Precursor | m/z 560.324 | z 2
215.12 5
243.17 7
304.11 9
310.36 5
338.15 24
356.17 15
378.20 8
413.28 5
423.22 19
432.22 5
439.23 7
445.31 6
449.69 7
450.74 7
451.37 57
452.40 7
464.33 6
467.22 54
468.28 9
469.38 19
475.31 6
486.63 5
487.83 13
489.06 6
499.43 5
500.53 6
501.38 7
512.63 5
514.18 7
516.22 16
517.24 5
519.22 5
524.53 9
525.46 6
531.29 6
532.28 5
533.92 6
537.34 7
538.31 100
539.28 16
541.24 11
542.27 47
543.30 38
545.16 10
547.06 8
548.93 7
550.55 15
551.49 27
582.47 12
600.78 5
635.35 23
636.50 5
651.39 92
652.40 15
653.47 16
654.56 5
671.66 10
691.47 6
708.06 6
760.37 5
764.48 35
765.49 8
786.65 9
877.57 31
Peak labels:
ion	m/z
y_2	304.11
y_3	467.22
y_4	538.31
y_5	651.39
y_6	764.48
y_7	877.57
b_2	243.17
b_3	356.17
b_4	469.38
b_5	582.47
b_6	653.47
b_3-H2O	338.15
b_4-H2O	451.37
a_2	215.12
precursor-H2O++	551.49
b_4-H2O 13C	452.40
y_3 13C	468.28
y_4 13C	539.28
y_5 13C	652.40
b_6 13C	654.56
y_6 13C	765.49
Peptide: EILLLAYER [99%]
Mods: none; Calculated monoisotopic mass: 1118.6336 Da; Matched intensity: 58%; Bonds covered: 6 of 8; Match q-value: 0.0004; Source protein: Uncharacterized protein (SAMN02745229_02497, A0A1M5ZNI9); Protein positions: 61-69; Species: Butyrivibrio fibrisolvens; Residues the ladder does not order: E1-I2, E8-R9

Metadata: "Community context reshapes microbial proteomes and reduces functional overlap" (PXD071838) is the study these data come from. The digesting enzyme was trypsin. Fragmentation technique: CID. Fragment tolerance: 0.5 m/z.